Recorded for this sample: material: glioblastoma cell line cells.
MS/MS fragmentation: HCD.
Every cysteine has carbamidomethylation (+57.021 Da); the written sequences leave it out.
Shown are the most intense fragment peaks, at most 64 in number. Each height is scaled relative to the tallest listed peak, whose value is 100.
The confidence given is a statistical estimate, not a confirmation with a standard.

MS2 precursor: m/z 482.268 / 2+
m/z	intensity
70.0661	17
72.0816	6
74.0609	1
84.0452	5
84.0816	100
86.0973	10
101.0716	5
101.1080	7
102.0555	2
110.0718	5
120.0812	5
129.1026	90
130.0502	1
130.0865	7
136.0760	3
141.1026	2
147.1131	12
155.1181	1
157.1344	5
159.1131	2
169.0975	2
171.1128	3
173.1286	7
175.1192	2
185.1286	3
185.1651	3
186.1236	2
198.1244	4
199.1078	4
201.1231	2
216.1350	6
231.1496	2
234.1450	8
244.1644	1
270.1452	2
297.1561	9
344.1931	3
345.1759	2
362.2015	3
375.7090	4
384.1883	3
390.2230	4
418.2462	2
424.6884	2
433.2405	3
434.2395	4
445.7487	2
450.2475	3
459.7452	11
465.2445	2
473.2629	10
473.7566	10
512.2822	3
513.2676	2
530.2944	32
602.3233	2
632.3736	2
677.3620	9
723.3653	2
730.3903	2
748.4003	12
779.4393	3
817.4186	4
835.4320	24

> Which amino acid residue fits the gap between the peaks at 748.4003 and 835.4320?
Peak-to-peak difference 87.0317; matches serine (S), residue mass 87.0320.

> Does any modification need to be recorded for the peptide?
None to report.

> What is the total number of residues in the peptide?
Number of residues: 9.

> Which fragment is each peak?
147.1131 is y1, 234.1450 is y2, 362.2015 is y3, 433.2405 is y4, 530.2944 is y5, 677.3620 is y6, 748.4003 is y7, 835.4320 is y8, 216.1350 is b2, 434.2395 is b4, 730.3903 is b7, 817.4186 is b8, 129.1026 is y1-H2O, 130.0865 is y1-NH3, 344.1931 is y3-H2O, 345.1759 is y3-NH3, 512.2822 is y5-H2O, 513.2676 is y5-NH3, 198.1244 is b2-H2O, 199.1078 is b2-NH3, 270.1452 is b3-NH3, 101.1080 is a1, 473.2629 is prec-H2O 2+, 473.7566 is prec-NH3 2+, 297.1561 is int(PAQ), 384.1883 is int(PAQS), 70.0661 is imm. P, 84.0452 is imm. Q-NH3, 84.0816 is imm. K-NH3, 101.0716 is imm. Q, 120.0812 is imm. F

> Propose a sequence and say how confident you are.
KSAFPAQSK [confident]

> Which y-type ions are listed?
y1, y2, y3, y4, y5, y6, y7 and y8.

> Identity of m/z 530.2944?
m/z 530.2944 is labelled y5, which refers to the last 5 residues (PAQSK), charge 1+.